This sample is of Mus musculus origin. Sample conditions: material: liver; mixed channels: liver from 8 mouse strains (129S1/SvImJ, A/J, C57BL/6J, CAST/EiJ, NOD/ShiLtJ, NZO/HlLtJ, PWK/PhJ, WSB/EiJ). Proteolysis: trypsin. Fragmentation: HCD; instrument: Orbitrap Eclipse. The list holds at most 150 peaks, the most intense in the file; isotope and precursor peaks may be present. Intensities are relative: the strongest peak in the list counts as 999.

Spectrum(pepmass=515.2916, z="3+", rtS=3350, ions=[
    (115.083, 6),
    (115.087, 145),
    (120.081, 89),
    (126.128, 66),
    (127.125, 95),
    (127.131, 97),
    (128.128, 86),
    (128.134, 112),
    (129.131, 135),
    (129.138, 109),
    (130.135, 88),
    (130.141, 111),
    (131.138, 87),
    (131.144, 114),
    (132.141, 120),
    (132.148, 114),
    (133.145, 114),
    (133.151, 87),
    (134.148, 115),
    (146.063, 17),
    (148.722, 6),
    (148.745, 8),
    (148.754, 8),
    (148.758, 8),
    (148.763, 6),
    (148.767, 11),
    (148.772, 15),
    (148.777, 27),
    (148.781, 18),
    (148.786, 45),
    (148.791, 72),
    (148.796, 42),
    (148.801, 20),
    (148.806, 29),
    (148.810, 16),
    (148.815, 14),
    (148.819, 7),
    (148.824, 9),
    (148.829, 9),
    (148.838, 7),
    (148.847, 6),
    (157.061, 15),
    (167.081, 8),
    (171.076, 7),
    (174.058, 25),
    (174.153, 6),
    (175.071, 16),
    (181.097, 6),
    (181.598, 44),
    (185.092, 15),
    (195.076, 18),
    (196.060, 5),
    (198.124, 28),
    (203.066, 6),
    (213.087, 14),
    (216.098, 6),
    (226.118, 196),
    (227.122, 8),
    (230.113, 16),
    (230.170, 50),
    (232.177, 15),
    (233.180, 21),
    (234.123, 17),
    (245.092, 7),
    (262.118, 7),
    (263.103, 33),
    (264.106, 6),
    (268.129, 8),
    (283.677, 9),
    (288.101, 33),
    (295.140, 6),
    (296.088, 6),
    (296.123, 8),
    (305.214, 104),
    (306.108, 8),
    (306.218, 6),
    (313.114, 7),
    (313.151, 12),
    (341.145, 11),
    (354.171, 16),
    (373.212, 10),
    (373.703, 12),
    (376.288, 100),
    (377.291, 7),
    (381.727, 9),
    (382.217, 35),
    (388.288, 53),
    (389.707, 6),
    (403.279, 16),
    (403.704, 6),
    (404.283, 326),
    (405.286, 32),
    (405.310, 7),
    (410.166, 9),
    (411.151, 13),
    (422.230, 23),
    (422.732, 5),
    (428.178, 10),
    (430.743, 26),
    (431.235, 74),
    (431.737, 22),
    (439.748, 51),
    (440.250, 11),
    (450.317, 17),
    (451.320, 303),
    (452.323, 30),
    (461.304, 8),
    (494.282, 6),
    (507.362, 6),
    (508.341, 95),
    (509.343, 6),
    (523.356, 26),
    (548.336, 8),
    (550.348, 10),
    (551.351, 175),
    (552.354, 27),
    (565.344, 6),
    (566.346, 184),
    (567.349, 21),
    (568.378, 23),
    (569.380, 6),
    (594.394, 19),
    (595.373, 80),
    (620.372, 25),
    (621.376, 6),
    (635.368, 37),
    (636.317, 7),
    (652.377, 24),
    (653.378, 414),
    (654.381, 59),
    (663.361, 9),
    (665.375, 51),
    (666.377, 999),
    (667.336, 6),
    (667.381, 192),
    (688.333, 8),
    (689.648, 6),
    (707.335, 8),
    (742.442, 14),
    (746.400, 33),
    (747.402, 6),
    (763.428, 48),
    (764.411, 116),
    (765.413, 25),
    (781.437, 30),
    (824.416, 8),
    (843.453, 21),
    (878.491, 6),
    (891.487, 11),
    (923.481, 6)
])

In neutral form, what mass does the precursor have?
Evaluating 3 × (m/z − 1.00728) gives 1542.853 Da.

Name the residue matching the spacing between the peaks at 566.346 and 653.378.
Between the peaks lies a gap of 87.032, matching serine (S), for which the residue mass is 87.032.

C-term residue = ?
Lysine (K).

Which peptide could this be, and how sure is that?
1) [+304.2071]-VFDPQSDK[+304.2071] (confidence 99%)

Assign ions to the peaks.
| m/z | ion |
|---|---|
| 120.081 | imm F |
| 126.128 | reporter ion |
| 127.125 | reporter ion |
| 127.131 | reporter ion |
| 128.128 | reporter ion |
| 128.134 | reporter ion |
| 129.131 | reporter ion |
| 129.138 | reporter ion |
| 130.135 | reporter ion |
| 130.141 | reporter ion |
| 131.138 | reporter ion |
| 131.144 | reporter ion |
| 132.141 | reporter ion |
| 132.148 | reporter ion |
| 133.145 | reporter ion |
| 133.151 | reporter ion |
| 134.148 | reporter ion |
| 175.071 | internal-SD-CO |
| 185.092 | internal-DP-CO |
| 198.124 | internal-PQ-CO |
| 203.066 | internal-SD |
| 213.087 | internal-DP |
| 216.098 | internal-QS |
| 226.118 | internal-PQ |
| 227.122 | internal-PQ isotope |
| 263.103 | internal-FD |
| 264.106 | internal-FD isotope |
| 283.677 | y2(2+) |
| 295.140 | internal-PQS-H2O |
| 305.214 | whole tag |
| 306.218 | whole tag isotope |
| 313.151 | internal-PQS |
| 341.145 | internal-DPQ |
| 376.288 | a1 |
| 377.291 | a1 isotope |
| 382.217 | y4-H2O(2+) |
| 404.283 | b1 |
| 405.286 | b1 isotope |
| 428.178 | internal-DPQS |
| 430.743 | y5-H2O(2+) |
| 431.235 | y5-NH3(2+) |
| 431.737 | y5-NH3(2+) isotope |
| 439.748 | y5(2+) |
| 440.250 | y5(2+) isotope |
| 451.320 | y1 |
| 452.323 | y1 isotope |
| 523.356 | a2 |
| 548.336 | y2-H2O |
| 551.351 | b2 |
| 552.354 | b2 isotope |
| 566.346 | y2 |
| 567.349 | y2 isotope |
| 635.368 | y3-H2O |
| 653.378 | y3 |
| 654.381 | y3 isotope |
| 666.377 | b3 |
| 667.381 | b3 isotope |
| 763.428 | b4 |
| 764.411 | y4-NH3 |
| 765.413 | y4-NH3 isotope |
| 781.437 | y4 |
| 878.491 | y5 |
| 891.487 | b5 |

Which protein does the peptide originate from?
Actin-related protein 2/3 complex subunit 3 (Arpc3, Q9JM76), residues 148 to 155.

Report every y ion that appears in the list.
y1, y2, y3, y4 and y5.